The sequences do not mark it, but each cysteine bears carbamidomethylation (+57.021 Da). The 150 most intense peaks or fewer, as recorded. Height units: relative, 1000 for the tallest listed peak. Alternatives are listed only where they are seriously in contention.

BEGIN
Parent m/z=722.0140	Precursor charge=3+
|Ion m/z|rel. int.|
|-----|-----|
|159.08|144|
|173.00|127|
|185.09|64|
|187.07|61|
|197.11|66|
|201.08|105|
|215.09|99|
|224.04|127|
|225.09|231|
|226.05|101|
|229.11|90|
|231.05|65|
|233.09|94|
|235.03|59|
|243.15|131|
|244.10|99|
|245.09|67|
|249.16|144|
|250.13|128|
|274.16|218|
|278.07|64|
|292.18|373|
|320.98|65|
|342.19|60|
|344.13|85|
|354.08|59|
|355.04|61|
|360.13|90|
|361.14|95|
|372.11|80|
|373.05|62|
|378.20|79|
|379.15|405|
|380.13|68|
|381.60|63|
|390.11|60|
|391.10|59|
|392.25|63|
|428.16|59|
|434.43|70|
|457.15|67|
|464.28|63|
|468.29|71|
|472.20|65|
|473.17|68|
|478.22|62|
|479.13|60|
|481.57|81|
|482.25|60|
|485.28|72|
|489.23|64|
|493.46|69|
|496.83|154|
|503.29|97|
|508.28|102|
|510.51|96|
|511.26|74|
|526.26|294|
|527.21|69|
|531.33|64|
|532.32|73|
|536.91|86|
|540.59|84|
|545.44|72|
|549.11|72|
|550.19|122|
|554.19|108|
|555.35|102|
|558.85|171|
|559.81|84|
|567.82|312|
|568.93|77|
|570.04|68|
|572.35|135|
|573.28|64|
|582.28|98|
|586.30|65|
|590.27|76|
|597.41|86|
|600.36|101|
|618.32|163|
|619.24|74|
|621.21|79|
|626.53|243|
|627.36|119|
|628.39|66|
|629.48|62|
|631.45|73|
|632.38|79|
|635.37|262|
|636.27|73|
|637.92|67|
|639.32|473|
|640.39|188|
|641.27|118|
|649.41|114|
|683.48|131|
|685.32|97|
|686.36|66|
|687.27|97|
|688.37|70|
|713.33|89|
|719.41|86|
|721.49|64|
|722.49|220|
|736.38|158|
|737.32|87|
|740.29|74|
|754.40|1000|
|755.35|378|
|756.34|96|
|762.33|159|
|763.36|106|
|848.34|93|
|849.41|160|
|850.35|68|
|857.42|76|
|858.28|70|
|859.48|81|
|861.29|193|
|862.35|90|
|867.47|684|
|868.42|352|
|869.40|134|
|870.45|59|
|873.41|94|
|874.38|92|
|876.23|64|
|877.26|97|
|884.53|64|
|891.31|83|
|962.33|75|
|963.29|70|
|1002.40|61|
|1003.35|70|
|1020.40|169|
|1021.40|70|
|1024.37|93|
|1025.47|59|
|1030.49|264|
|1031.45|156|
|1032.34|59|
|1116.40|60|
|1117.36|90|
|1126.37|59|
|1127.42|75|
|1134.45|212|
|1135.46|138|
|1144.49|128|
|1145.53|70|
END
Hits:
  GDSK[Label:13C(6)15N(2)]K[Label:13C(6)15N(2)]DDEENYLDLFSHK[Label:13C(6)15N(2)] (99%)
Mods: a heavy SILAC label on K4, a heavy SILAC label on K5 and a heavy SILAC label on K18 | Elemental formula: C74[13C]18H138N18[15N]6O35 | Monoisotopic mass: 2163.0182 Da | Precursor error: +0.9 ppm | Intensity explained: 41% | Backbone bonds with an ion: 12 of 17 | Source protein: KH domain-containing, RNA-binding, signal transduction-associated protein 1 (KHDRBS1, Q07666) | Species: Homo sapiens | Precursor neutral mass: 2163.020 Da
Peak labels:
292.18 → y2
379.15 → y3
526.26 → y4
639.32 → y5
754.40 → y6
867.47 → y7
1030.49 → y8
1144.49 → y9
173.00 → b2
532.32 → b5
762.33 → b7
891.31 → b8
1020.40 → b9
1134.45 → b10
567.82 → b10²⁺
649.41 → b11²⁺
274.16 → y2-H2O
361.14 → y3-H2O
508.28 → y4-H2O
736.38 → y6-H2O
849.41 → y7-H2O
1002.40 → b9-H2O
1116.40 → b10-H2O
380.13 → y3 isotope
527.21 → y4 isotope
640.39 → y5 isotope
755.35 → y6 isotope
850.35 → y7-H2O isotope
868.42 → y7 isotope
1021.40 → b9 isotope
1031.45 → y8 isotope
1135.46 → b10 isotope
1145.53 → y9 isotope

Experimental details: The biological source of the sample is Homo sapiens. Which instrument? Orbitrap Fusion. Low-resolution MS/MS; allow 0.5 m/z on fragment masses.